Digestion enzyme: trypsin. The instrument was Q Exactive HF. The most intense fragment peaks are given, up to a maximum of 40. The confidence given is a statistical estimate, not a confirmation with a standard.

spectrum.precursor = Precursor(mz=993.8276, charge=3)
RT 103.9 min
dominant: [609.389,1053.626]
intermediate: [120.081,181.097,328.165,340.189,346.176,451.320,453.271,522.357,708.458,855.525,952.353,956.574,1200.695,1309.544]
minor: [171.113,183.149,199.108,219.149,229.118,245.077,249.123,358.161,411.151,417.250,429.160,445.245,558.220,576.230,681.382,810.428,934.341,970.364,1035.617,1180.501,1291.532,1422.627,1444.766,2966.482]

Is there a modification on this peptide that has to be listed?
Yes, report a TMTpro tag on K24.

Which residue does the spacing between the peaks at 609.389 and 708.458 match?
It works out to 99.069, which fits valine (V) (residue mass 99.068).

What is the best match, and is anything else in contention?
ESETFSDSSPIEIIDEFPTFVSAK(tmtpro) (very strong)

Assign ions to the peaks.
451.320 y(1) +K(tmtpro), 522.357 y(2) +A, 609.389 y(3) +S, 708.458 y(4) +V, 855.525 y(5) +F, 956.574 y(6) +T, 1053.626 y(7) +P, 1200.695 y(8) +F, 1444.766 y(10) +DE, 970.364 b(9), 1180.501 b(11) +PI, 1309.544 b(12) +E, 1422.627 b(13) +I, 1035.617 y(7)-H2O, 429.160 b(4)-H2O, 576.230 b(5)-H2O, 952.353 b(9)-H2O, 1291.532 b(12)-H2O, 171.113 internal PT-CO, 181.097 internal PT-H2O, 199.108 internal PT, 229.118 internal ID, 245.077 internal DE, 249.123 internal TF, 328.165 internal FPT-H2O, 340.189 internal PIE, 346.176 internal FPT, 358.161 internal IDE, 445.245 internal PTFV, 453.271 internal PIEI, 681.382 internal PIEIID, 120.081 imm(F)

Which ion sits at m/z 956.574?
The peak at m/z 956.574 is the ion y(6), which here means the last 6 residues (TFVSAK), charge 1+.

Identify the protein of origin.
Reticulon-4 (Rtn4, Q9JK11), residues 829 to 852.

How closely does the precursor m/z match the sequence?
Expected m/z 993.8276; deviation 0.0 ppm.